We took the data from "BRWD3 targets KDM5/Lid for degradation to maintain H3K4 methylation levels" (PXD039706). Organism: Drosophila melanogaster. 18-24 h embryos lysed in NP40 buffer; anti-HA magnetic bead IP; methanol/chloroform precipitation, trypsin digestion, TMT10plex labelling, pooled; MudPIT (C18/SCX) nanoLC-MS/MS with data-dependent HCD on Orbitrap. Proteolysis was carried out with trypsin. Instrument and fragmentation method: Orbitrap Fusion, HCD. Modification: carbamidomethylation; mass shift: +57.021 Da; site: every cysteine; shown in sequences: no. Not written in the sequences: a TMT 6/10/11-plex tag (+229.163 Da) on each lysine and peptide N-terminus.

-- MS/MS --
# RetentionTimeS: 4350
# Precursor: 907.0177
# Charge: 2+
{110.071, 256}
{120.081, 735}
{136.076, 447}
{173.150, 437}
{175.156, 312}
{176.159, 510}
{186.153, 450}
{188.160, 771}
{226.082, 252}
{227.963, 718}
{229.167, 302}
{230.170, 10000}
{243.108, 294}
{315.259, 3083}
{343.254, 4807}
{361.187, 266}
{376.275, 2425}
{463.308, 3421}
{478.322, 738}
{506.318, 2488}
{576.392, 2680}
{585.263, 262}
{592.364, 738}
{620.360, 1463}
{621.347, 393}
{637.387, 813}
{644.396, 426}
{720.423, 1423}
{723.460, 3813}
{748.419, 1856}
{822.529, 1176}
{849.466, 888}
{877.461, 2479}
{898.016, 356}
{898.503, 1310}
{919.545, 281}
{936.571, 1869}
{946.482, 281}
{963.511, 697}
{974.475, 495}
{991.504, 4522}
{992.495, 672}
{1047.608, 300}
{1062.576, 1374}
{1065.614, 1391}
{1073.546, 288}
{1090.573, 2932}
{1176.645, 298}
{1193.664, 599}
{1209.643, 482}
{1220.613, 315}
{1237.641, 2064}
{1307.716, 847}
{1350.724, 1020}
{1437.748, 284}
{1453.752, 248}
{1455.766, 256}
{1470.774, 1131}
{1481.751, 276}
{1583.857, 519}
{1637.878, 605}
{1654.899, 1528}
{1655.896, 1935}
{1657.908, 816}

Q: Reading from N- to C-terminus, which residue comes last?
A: Lysine, i.e. K.

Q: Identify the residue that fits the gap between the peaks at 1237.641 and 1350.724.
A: The peaks are 113.083 apart, matching leucine or isoleucine (L/I) with residue mass 113.084.

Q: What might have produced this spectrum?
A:
#1 LYNQENVFLSK (confident, 99%)

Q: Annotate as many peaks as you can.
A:
y1 376.275
y2 463.308
y3 576.392
y4 723.460
y5 822.529
y6 936.571
y7 1065.614
y8 1193.664
y9 1307.716
y10 1470.774
b1 343.254
b2 506.318
b3 620.360
b4 748.419
b5 877.461
b6 991.504
b7 1090.573
b8 1237.641
b9 1350.724
b10 1437.748
y6-NH3 919.545
y7-H2O 1047.608
y8-NH3 1176.645
y10-NH3 1453.752
b6-NH3 974.475
b7-NH3 1073.546
b8-NH3 1220.613
a1 315.259
a2 478.322
a3 592.364
a4 720.423
a5 849.466
a6 963.511
a7 1062.576
a8 1209.643
parent-H2O++ 898.016
parent-NH3++ 898.503
NQ internal 243.108
NVF internal 361.187
imm F 120.081
imm Y 136.076
cleaved tag 230.170

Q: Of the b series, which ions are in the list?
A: b1, b2, b3, b4, b5, b6, b7, b8, b9 and b10.

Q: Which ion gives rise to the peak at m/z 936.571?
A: The ion y6 gives the peak at m/z 936.571; it corresponds to the last 6 residues (NVFLSK), charge 1+.

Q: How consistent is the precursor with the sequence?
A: Error in ppm: +1.2 (calculated m/z 907.0166).